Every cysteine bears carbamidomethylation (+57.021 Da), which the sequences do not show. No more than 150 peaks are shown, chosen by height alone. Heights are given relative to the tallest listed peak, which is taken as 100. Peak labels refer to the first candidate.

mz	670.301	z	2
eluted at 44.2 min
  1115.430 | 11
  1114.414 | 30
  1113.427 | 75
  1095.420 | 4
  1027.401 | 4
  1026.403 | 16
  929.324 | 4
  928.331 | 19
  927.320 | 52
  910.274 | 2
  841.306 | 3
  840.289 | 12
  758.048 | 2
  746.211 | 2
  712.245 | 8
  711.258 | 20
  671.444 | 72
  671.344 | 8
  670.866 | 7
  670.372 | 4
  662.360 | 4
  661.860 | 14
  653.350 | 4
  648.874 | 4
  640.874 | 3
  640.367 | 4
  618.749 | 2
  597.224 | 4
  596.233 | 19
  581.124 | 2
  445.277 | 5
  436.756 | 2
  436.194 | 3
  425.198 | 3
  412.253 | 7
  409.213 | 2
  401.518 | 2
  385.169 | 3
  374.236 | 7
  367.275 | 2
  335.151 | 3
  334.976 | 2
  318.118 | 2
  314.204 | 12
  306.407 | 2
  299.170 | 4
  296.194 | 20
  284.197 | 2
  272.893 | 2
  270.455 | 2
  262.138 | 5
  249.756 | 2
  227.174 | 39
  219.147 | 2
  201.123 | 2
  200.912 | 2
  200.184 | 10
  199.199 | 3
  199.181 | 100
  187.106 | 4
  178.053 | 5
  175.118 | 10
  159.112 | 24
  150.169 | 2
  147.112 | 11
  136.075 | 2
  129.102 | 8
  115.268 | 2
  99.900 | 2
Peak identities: 159.112 SV-CO internal, 175.118 y1, 187.106 SV internal, 199.181 a2, 200.184 a2 13C, 201.123 IS internal, 227.174 b2, 296.194 b3-H2O, 314.204 b3, 318.118 y2-NH3, 335.151 y2, 436.194 y3, 596.233 y4, 711.258 y5, 840.289 y6, 927.320 y7, 928.331 y7 13C, 1026.403 y8, 1027.401 y8 13C, 1095.420 y9-H2O, 1113.427 y9
Match: LISVSEDCTCR - 99%
Modifications: only the fixed ones
Formula: C52H90N16O21S2
Monoisotopic mass: 1338.5908 Da
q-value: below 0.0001
Species: Saccharomyces cerevisiae
Precursor neutral mass: 1338.587 Da

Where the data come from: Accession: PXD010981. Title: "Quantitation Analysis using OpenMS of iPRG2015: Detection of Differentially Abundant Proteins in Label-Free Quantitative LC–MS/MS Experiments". The sample under study is from Saccharomyces cerevisiae. The sample: strain: S288c (ATCC 204508); material: tryptic digest of whole cells with spiked-in protein digests; spike-in mixture: sample 1. Cleavage enzyme: trypsin. Data were collected with HCD fragmentation on Q Exactive.